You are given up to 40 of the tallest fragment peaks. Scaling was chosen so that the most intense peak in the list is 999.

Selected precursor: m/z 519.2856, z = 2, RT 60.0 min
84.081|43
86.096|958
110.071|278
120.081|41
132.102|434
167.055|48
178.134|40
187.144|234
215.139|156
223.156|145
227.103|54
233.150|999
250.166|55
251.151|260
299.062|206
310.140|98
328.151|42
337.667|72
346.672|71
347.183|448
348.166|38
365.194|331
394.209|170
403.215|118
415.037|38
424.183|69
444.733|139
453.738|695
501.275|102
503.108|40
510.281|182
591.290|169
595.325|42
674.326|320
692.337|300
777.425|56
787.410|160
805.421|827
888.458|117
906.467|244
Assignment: HLNPETITI (0.99)
Modified residues: none
Molecular formula: C46H76N12O15
Monoisotopic mass: 1036.5553 Da
Error: +1.3 ppm
Backbone bonds with an ion: 6 of 8
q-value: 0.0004
Protein's organism: Homo sapiens
Observed mass: 1036.557 Da
Residues whose order the peaks leave open: H1-L2, P4-E5
Interpreted peaks: 86.096 (immonium L/I), 110.071 (immonium H), 132.102 (y1), 215.139 (y2-H2O), 223.156 (a2), 227.103 (internal-PE), 233.150 (y2), 251.151 (b2), 310.140 (internal-PET-H2O), 328.151 (internal-PET), 337.667 (b6-H2O 2+), 346.672 (b6 2+), 347.183 (b3-H2O), 348.166 (b3-NH3), 365.194 (b3), 394.209 (b7-H2O 2+), 403.215 (b7 2+), 444.733 (b8-H2O 2+), 453.738 (b8 2+), 510.281 (parent-H2O 2+), 591.290 (b5), 674.326 (b6-H2O), 692.337 (b6), 777.425 (a7), 805.421 (b7), 888.458 (b8-H2O), 906.467 (b8)

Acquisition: The sample is from Homo sapiens. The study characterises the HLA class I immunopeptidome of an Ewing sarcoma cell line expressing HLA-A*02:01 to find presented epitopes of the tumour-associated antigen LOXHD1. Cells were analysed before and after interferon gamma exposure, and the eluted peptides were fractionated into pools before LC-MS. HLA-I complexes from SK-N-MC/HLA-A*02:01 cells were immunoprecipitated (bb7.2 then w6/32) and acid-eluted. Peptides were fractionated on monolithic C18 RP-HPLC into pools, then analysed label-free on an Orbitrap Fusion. Recorded for this sample: run type: fraction series; strain: SK-N-MC expressing HLA-A*02:01; material: cells; health: Ewing sarcoma; treatment: interferon gamma; dose: 100 IU/mL; time: 24 h; extract: HLA class I peptides (bb7.2 immunoprecipitation); fraction: 10. Keep in mind that nobody digested this sample with a protease before measuring it. Tandem mass spectra were obtained on Orbitrap Fusion by means of HCD fragmentation.